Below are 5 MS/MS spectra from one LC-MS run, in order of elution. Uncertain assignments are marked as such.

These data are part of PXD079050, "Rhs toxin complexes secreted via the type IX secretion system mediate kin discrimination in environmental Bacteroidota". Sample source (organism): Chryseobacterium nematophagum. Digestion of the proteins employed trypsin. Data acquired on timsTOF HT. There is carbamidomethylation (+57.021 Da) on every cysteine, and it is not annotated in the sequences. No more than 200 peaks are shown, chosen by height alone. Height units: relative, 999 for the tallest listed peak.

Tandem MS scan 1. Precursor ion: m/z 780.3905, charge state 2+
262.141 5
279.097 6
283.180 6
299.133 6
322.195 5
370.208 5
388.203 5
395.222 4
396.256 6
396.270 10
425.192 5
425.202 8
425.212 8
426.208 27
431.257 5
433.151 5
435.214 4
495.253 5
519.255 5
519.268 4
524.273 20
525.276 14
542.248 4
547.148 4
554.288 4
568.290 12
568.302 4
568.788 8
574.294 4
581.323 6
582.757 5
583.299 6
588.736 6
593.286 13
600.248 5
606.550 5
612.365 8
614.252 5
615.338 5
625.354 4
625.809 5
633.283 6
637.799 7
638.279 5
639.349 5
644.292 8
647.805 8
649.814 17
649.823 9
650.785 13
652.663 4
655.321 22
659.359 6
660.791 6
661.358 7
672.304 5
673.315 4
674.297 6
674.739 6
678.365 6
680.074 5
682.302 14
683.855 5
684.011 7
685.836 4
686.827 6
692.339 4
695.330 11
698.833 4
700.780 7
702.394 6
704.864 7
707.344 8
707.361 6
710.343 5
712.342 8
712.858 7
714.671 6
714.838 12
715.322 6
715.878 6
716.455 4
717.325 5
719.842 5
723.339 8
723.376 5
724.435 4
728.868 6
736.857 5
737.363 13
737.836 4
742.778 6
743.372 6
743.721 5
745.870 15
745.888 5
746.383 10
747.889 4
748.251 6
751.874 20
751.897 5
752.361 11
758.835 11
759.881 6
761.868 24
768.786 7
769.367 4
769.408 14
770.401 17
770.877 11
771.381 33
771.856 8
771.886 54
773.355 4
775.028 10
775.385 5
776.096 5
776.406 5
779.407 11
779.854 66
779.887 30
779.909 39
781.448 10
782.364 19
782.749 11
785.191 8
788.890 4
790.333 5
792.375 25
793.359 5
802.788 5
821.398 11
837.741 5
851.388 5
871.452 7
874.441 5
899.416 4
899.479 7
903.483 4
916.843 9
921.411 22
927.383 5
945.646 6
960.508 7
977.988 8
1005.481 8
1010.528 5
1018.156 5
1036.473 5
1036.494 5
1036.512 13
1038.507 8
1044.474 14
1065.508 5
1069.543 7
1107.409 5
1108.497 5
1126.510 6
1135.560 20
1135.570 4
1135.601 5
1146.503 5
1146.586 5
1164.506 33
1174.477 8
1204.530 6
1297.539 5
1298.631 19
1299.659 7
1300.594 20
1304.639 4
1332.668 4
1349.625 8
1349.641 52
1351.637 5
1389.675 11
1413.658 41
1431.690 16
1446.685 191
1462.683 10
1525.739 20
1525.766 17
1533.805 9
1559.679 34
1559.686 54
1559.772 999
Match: LPGKGWEHMVYDK (99%)
Ion assignments:
* 262.141 = y2
* 396.256 = b4
* 425.202 = y3
* 524.273 = y4
* 525.276 = y4 iso1
* 568.290 = b10++
* 568.788 = b10++ iso1
* 582.757 = y9++
* 637.799 = y10-H2O++
* 638.279 = y5-NH3
* 649.814 = b11++
* 655.321 = y5
* 698.833 = b12-NH3++
* 707.344 = b12++
* 714.838 = y12-H2O++
* 715.322 = y12-NH3++
* 771.381 = precursor-H2O++
* 771.886 = precursor-NH3++
* 792.375 = y6
* 921.411 = y7
* 1036.512 = b9
* 1135.560 = b10
* 1146.503 = y9-H2O
* 1164.506 = y9
* 1298.631 = b11
* 1349.641 = y11
* 1413.658 = b12
* 1446.685 = y12
* 1559.772 = precursor

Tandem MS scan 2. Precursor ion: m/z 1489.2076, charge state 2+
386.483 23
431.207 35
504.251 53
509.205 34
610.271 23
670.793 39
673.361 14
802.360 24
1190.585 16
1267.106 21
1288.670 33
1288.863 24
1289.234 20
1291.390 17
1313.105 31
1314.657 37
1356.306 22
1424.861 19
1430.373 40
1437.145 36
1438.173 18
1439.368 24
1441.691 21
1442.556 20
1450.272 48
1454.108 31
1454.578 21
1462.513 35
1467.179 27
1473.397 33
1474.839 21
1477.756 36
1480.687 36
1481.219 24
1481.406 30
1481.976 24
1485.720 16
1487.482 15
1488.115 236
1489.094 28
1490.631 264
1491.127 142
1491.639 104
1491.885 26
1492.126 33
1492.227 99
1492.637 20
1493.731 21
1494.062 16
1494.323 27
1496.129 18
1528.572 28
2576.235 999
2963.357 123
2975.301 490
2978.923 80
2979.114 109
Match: TANDPCPSGFRVPTSAEWATLNTNNTR (60%)
Ion assignments:
* 504.251 = y4
* 1190.585 = y10
* 1480.687 = precursor-NH3++
* 2576.235 = y23

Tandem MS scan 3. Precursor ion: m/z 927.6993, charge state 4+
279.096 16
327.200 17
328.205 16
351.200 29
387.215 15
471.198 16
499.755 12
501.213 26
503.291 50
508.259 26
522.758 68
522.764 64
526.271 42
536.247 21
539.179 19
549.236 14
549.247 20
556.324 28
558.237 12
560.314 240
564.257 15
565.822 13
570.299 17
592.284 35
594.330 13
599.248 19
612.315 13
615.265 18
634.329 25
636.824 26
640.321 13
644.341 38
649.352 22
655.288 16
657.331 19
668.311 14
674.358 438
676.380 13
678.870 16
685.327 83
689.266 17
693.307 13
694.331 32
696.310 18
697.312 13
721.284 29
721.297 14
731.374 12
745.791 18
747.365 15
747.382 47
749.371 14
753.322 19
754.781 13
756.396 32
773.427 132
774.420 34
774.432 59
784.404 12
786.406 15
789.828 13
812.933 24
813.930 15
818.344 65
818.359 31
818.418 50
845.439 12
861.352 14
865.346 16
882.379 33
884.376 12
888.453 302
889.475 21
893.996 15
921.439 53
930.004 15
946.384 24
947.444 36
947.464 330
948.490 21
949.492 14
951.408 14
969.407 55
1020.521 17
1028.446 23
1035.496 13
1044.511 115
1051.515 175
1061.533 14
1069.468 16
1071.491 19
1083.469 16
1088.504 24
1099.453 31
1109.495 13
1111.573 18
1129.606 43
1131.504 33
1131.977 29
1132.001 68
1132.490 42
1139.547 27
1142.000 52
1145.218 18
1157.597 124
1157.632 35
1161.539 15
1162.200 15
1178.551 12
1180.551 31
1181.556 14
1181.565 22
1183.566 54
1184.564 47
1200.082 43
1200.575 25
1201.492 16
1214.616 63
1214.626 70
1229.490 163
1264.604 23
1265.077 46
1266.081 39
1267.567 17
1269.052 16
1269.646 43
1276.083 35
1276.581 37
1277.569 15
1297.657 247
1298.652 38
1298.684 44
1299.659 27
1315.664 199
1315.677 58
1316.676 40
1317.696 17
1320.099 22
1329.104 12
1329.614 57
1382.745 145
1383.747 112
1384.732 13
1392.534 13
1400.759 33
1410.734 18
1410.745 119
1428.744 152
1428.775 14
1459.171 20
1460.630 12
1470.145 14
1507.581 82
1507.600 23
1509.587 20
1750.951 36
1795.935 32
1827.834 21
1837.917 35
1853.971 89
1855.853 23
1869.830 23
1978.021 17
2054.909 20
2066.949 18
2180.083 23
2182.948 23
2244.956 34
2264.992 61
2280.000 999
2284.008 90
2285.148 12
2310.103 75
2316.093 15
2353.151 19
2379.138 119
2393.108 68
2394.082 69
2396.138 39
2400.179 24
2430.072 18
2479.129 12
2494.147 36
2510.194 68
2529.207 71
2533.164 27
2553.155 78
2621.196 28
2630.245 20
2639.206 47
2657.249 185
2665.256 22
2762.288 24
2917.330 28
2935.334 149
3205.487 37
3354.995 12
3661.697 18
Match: LLYGHYAEPLGTLPQADHFGESMEYDVNGNITR (99%)
Ion assignments:
* 279.096 = internal YD
* 387.215 = y7++
* 471.198 = internal ADHF
* 501.213 = internal HYAE
* 503.291 = y4
* 522.764 = b9++
* 526.271 = y9++
* 539.179 = internal MEYD
* 560.314 = y5
* 570.299 = b10-H2O++
* 657.331 = y6-NH3
* 674.358 = y6
* 696.310 = internal PQADHF
* 697.312 = internal PQADHF iso1
* 747.382 = b6
* 756.396 = y7-NH3
* 773.427 = y7
* 774.432 = y7 iso1
* 818.418 = b7
* 888.453 = y8
* 947.464 = b8
* 1044.511 = b9
* 1051.515 = y9
* 1083.469 = y19-NH3++
* 1129.606 = a10
* 1131.504 = y20-H2O++
* 1132.001 = y20-NH3++
* 1157.597 = b10
* 1178.551 = b32+++
* 1180.551 = y10
* 1181.556 = y10 iso1
* 1181.565 = y10 iso1
* 1214.616 = b11
* 1264.604 = b23++
* 1267.567 = y23-NH3++
* 1276.083 = y23++
* 1276.581 = y23++ iso1
* 1297.657 = b12-H2O
* 1298.652 = b12-H2O iso1
* 1299.659 = b12-H2O iso2
* 1315.664 = b12
* 1316.676 = b12 iso1
* 1320.099 = b24-H2O++
* 1329.104 = b24++
* 1400.759 = a13
* 1410.745 = b13-H2O
* 1428.744 = b13
* 1459.171 = b26-H2O++
* 2054.909 = y18
* 2182.948 = y19
* 2280.000 = y20
* 2310.103 = b21
* 2379.138 = b22-H2O
* 2393.108 = y21
* 2494.147 = y22
* 2510.194 = b23-H2O
* 2533.164 = y23-H2O
* 2639.206 = b24-H2O
* 2657.249 = b24
* 2917.330 = b26-H2O
* 2935.334 = b26
* 3205.487 = b29

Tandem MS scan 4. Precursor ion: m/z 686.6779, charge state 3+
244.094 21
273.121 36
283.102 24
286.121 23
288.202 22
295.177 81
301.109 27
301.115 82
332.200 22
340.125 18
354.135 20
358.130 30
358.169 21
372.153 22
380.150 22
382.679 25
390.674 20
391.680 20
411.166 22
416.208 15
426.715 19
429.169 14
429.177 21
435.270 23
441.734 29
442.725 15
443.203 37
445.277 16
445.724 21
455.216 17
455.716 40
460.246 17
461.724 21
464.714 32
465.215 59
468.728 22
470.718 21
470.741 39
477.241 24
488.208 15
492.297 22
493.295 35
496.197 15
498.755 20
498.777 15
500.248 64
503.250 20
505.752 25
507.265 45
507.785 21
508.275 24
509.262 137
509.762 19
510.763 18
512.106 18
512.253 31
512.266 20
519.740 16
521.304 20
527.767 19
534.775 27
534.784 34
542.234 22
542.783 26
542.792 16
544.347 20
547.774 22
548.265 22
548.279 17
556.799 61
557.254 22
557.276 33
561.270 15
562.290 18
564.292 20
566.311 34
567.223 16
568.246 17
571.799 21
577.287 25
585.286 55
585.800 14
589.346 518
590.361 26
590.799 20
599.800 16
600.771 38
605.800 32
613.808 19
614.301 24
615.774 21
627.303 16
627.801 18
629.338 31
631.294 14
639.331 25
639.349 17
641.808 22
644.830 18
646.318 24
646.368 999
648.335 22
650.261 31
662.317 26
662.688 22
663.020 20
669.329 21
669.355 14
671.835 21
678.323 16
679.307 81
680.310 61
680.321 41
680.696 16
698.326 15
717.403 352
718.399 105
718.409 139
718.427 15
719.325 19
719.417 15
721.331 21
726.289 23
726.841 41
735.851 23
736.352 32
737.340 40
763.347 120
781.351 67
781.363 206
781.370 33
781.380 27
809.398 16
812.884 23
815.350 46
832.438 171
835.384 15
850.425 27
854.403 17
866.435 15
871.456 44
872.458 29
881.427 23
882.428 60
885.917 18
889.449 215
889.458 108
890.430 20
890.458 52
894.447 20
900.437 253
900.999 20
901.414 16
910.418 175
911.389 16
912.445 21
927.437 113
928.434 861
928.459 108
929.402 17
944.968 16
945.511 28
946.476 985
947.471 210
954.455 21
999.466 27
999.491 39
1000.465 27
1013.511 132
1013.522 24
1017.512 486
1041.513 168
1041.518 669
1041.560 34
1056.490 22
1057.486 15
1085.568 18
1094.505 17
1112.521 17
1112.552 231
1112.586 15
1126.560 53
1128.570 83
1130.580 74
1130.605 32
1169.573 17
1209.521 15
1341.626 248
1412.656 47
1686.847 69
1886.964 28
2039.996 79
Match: LAHGWDTFLAGGDAGPGFIR (99%)
Ion assignments:
* 244.094 = internal GDA
* 288.202 = y2
* 295.177 = y5++
* 301.115 = internal AGGD
* 435.270 = y3
* 455.716 = b8-H2O++
* 464.714 = b8++
* 492.297 = y4
* 496.197 = internal HGWD
* 500.248 = y11-H2O++
* 509.262 = y11++
* 509.762 = y11++ iso1
* 512.253 = b9-H2O++
* 547.774 = b10-H2O++
* 548.279 = b10-H2O++ iso1
* 556.799 = y12-H2O++
* 585.286 = b11++
* 589.346 = y5
* 613.808 = b12++
* 629.338 = y6-NH3
* 639.331 = y13++
* 646.368 = y6
* 662.317 = b6-H2O
* 680.321 = b6
* 717.403 = y7
* 718.409 = y7 iso1
* 719.417 = y7 iso2
* 763.347 = b7-H2O
* 781.363 = b7
* 832.438 = y8
* 871.456 = y9-H2O
* 872.458 = y9-H2O iso1
* 885.917 = b18++
* 889.449 = y9
* 890.458 = y9 iso1
* 900.437 = a8
* 910.418 = b8-H2O
* 928.434 = b8
* 928.459 = y10-H2O
* 946.476 = y10
* 947.471 = y10 iso1
* 999.491 = y11-H2O
* 1000.465 = y11-NH3
* 1013.522 = a9
* 1017.512 = y11
* 1041.513 = b9
* 1112.552 = b10
* 1112.586 = y12-H2O
* 1130.605 = y12
* 1169.573 = b11
* 1341.626 = b13
* 1412.656 = b14

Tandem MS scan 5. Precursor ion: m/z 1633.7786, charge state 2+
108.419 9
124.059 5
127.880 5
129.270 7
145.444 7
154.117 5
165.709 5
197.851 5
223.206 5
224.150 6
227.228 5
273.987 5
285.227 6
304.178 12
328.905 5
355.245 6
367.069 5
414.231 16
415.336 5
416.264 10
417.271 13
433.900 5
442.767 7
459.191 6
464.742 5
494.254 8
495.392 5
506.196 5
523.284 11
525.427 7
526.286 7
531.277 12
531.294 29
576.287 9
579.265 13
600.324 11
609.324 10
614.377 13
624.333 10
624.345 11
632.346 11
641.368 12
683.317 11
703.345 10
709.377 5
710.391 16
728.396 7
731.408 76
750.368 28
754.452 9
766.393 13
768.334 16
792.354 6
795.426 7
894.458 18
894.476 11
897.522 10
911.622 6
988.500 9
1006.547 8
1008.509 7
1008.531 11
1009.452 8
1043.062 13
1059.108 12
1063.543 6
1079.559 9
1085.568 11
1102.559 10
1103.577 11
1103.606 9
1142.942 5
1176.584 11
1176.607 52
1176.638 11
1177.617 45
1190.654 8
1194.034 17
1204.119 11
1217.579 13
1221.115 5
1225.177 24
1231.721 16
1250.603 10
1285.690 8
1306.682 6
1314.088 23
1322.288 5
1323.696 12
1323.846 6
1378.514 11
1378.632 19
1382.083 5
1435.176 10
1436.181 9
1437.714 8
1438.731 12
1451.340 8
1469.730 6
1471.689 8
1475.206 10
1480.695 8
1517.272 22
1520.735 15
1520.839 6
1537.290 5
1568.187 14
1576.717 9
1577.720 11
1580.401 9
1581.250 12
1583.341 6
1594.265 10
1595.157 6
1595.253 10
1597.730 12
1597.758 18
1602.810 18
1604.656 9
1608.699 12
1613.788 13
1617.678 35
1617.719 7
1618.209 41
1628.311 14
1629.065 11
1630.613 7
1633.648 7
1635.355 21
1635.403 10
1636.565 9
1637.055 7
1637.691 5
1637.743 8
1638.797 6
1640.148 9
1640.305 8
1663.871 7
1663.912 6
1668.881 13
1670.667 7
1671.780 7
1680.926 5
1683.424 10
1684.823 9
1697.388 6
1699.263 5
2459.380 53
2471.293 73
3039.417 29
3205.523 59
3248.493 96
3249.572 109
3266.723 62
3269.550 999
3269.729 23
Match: VQTALQSM[Oxidation]LNGFYDSGTNFPANYSIDIQR (90%)
Ion assignments:
* 416.264 = y3
* 531.294 = y4
* 624.333 = b6-NH3
* 641.368 = b6
* 710.391 = b7-H2O
* 728.396 = b7
* 731.408 = y6
* 894.476 = y7
* 1008.531 = y8
* 1079.559 = y9
* 1102.559 = b10
* 1176.607 = y10
* 1177.617 = y10 iso1
* 1323.696 = y11
* 1437.714 = y12
* 1469.730 = b13
* 1520.735 = y13-H2O
* 1671.780 = b15
* 3039.417 = y27